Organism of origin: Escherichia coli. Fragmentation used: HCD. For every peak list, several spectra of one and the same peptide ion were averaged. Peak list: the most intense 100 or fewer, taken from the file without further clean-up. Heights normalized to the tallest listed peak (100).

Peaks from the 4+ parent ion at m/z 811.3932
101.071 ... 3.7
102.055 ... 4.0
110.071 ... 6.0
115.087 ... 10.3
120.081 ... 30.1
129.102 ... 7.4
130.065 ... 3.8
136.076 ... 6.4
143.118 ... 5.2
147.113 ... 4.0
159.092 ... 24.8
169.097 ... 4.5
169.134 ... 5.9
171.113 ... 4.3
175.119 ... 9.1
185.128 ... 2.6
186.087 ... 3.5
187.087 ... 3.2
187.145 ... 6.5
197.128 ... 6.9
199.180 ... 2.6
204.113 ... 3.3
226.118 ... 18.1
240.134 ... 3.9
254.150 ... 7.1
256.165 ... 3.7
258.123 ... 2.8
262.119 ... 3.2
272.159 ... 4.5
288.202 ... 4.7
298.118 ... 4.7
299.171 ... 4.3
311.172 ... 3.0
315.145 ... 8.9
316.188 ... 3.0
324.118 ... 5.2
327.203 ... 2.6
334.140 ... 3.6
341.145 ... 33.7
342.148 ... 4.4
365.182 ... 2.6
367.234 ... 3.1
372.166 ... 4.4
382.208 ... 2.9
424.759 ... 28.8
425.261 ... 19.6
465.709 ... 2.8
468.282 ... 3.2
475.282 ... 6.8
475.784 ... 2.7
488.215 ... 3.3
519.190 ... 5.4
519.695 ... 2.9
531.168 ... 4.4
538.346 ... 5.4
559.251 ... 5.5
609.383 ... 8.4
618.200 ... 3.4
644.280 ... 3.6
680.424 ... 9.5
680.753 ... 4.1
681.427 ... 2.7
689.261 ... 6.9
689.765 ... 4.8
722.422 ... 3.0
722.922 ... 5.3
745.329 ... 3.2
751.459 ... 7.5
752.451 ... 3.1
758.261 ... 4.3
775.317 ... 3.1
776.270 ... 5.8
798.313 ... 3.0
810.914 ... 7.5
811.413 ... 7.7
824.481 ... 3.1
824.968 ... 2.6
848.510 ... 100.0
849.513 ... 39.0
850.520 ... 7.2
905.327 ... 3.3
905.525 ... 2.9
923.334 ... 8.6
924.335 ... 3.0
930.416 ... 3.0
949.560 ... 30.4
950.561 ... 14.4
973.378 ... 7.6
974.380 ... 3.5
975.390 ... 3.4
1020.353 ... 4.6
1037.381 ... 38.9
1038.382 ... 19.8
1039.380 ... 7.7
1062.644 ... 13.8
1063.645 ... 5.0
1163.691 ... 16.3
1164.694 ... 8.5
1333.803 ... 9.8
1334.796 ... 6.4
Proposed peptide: MDM(+15.99)HSGTFNPQDFAWQGLTLTPAAAIHIR - 60% or M(+15.99)DMHSGTFNPQDFAWQGLTLTPAAAIHIR - 40%
Protein: Iron-sulfur cluster assembly protein SufA (sufA, P77667)
Position in protein: 1-29
Fragment assignments, taking the likeliest candidate: 848.51 = y8, 849.51 = y8 13C, 1037.38 = b9, 341.15 = int. PQD, 949.56 = y9, 120.08 = imm F, 424.76 = y8(2+), 159.09 = imm W, 1038.38 = b9 13C, 425.26 = y8(2+) 13C, 226.12 = int. PQ, 1163.69 = y11, 950.56 = y9 13C, 1062.64 = y10, 1333.80 = y13, 680.42 = y6, 175.12 = y1, 315.15 = int. WQ, 923.33 = b8, 1164.69 = y11 13C, 609.38 = y5, 1039.38 = b9 13C2, 973.38 = b9-CH4SO, 751.46 = y7, 850.52 = y8 13C2, 254.15 = int. GLT-H2O, 689.26 = b12(2+), 475.28 = y9(2+), 1334.80 = y13 13C, 110.07 = imm H, 776.27 = b7, 559.25 = int. PQDFA, 538.35 = y4, 519.19 = b9(2+), 722.92 = y14-NH3(2+), 143.12 = int. GL-CO, 1063.65 = y10 13C, 689.77 = b12(2+) 13C, 288.20 = y2, 1020.35 = b9-NH3, 272.16 = int. GLT, 169.10 = int. PA, 531.17 = b4, 342.15 = int. PQD 13C, 372.17 = int. WQG, 758.26 = b7-H2O, 171.11 = int. GL, 299.17 = int. QGL, 240.13 = int. PAA, 101.07 = imm Q, 256.17 = int. AAI, 334.14 = int. DFA, 186.09 = int. QG, 974.38 = b9-CH4SO 13C, 618.20 = b5, 975.39 = b9-CH4SO 13C2, 488.22 = int. PQDF, 905.33 = b8-H2O, 262.12 = int. FN, 745.33 = int. PQDFAW, 824.48 = y15(2+), 752.45 = y7 13C, 311.17 = int. PAAA, 798.31 = b14(2+), 722.42 = y14-H2O(2+), 924.34 = b8 13C, 316.19 = int. TLT, 519.70 = b9(2+) 13C, 258.12 = int. AW, 475.78 = y9(2+) 13C, 681.43 = y6 13C, 327.20 = int. AAAI, 185.13 = int. AI